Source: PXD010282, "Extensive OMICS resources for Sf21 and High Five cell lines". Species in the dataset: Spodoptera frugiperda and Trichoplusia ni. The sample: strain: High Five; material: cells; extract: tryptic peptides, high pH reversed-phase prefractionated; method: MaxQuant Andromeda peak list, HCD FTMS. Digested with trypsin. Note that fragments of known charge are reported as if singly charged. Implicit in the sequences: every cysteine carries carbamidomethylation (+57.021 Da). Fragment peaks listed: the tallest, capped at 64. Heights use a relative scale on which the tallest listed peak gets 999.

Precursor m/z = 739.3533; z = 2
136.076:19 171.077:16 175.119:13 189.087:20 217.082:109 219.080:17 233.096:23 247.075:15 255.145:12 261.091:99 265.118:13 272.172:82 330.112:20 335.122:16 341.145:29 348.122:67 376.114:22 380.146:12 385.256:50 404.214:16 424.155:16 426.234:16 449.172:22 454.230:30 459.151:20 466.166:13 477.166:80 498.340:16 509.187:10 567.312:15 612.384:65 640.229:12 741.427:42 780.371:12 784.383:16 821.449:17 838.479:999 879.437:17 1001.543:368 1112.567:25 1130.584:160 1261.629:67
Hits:
- TDMEYPENILPR [high]
Precursor error: +0.1 ppm | Intensity explained: 93% | Bonds covered: 10 of 11 | Source protein: Uncharacterized protein LOC113506337 isoform X1 (LOC113506337, A0A7E5WXF5) | Protein positions: 818-829 | Observed mass: 1476.692 Da
What each peak is:
136.076  immonium Y
175.119  y1
189.087  a2
217.082  b2
219.080  int. DM-CO
233.096  int. ME-CO
247.075  int. DM
255.145  y2-NH3
261.091  int. ME
272.172  y2
330.112  b3-H2O
341.145  int. PEN
348.122  b3
385.256  y3
424.155  int. MEY
449.172  a4
454.230  int. PENI
459.151  b4-H2O
477.166  b4
498.340  y4
567.312  int. PENIL
612.384  y5
640.229  b5
741.427  y6
821.449  y7-NH3
838.479  y7
1001.543  y8
1112.567  y9-H2O
1130.584  y9
1261.629  y10